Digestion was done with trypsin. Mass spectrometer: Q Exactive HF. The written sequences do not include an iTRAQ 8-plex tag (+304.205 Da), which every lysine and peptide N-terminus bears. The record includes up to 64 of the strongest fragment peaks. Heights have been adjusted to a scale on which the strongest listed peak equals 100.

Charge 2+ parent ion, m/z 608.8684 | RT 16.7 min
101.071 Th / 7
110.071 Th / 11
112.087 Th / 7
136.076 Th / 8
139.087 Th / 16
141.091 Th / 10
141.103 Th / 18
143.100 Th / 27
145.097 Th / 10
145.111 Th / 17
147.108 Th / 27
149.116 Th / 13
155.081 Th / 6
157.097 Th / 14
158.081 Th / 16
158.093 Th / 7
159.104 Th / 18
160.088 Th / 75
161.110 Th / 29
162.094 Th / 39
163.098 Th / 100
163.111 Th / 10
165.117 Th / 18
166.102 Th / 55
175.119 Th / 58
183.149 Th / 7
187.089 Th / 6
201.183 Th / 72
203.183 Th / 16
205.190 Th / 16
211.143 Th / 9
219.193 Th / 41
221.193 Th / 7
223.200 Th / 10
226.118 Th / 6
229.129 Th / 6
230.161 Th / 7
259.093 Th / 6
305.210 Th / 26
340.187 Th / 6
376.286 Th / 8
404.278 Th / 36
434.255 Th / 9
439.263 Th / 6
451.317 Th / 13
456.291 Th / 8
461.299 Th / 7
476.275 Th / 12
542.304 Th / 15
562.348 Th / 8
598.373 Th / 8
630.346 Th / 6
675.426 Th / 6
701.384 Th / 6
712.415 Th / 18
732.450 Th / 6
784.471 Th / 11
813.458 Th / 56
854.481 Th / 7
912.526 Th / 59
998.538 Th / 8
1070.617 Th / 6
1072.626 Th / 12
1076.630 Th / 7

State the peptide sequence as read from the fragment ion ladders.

The precursor, m/z 608.8684 with charge state 2+, has neutral mass 1215.722 Da.

We read the y series from the C-terminus, starting from water plus a proton (19.018):
y1 175.119: +156.101 = R
y 542.304: +367.185 = a gap, not read here
y 712.415: +170.111 = a gap consistent with A + V, or G + L/I
y 813.458: +101.043 = T
MH+ minus the last y ion: 403.27 = V with the terminal +304.21

The b series goes from the N-terminus, and its starting value is a proton (1.007):
b1 404.278: +403.271 = V with the terminal +304.21
b3 562.348: +158.070 = a gap consistent with A + S, or G + T
b4 675.426: +113.078 = L/I
b5 732.450: +57.024 = G

b 562.348 plus y 712.415 differs from the neutral mass plus two protons by 57.03 = G
b 732.450 plus y 175.119 differs from the neutral mass plus two protons by 310.17 = a gap, not read here

That gives VTGLG[310.17 Da]R; these steps do not settle the rest. Each L may be isoleucine.

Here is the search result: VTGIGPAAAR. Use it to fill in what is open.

- PAAA: calculated 310.164, observed 310.17
Its calculated mass is 1215.724 Da, and the precursor gives 1215.722.

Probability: 99%
Ions assigned:
| m/z | ion |
|---|---|
| 175.119 | y1 |
| 813.458 | y9 |
| 404.278 | b1 |
| 305.210 | tag ion |
| 712.415 | y8 |
| 542.304 | y6 |
| 562.348 | b3 |
| 376.286 | a1 |
| 112.087 | imm R-NH3 |
| 158.093 | y1-NH3 |
| 229.129 | y2-NH3 |
| 675.426 | b4 |
| 732.450 | b5 |